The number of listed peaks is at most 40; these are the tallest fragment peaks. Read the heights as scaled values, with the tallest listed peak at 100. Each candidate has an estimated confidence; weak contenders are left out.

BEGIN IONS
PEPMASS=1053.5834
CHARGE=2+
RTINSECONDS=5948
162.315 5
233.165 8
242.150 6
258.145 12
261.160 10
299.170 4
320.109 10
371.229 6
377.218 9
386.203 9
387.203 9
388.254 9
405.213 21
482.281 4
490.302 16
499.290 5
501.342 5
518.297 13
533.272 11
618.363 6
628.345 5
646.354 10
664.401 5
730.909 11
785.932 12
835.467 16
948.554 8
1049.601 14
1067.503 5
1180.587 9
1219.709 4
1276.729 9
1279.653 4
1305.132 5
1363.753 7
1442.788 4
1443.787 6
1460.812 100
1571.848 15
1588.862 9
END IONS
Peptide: IFSGIQPSGGLTLGNYLGALK - 0.99
Modified residues: none
Calculated mass: 2105.1521 Da
From protein: Tryptophan--tRNA ligase (trpS, A1B925)
Residues: 9-29
Fragment annotation: 233.165 a2, 242.150 internal IQ, 258.145 internal SGI, 261.160 b2, 299.170 internal GIQ, 371.229 y4-NH3, 377.218 a4, 386.203 internal SGIQ, 387.203 b4-H2O, 388.254 y4, 405.213 b4, 490.302 a5, 501.342 y5, 518.297 b5, 618.363 a6, 628.345 b6-H2O, 646.354 b6, 664.401 y6, 730.909 y15^2, 785.932 y16-H2O^2, 835.467 y8, 948.554 y9, 1049.601 y10, 1219.709 y12, 1276.729 y13, 1363.753 y14, 1443.787 y15-NH3, 1460.812 y15, 1571.848 y16-NH3, 1588.862 y16

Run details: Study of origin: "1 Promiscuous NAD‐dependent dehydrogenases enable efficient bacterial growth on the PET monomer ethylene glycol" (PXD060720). Sample origin: Paracoccus denitrificans SD1. The sample: material: cells. For digestion, trypsin was used. MS/MS on Orbitrap Exploris 480, fragmentation by HCD.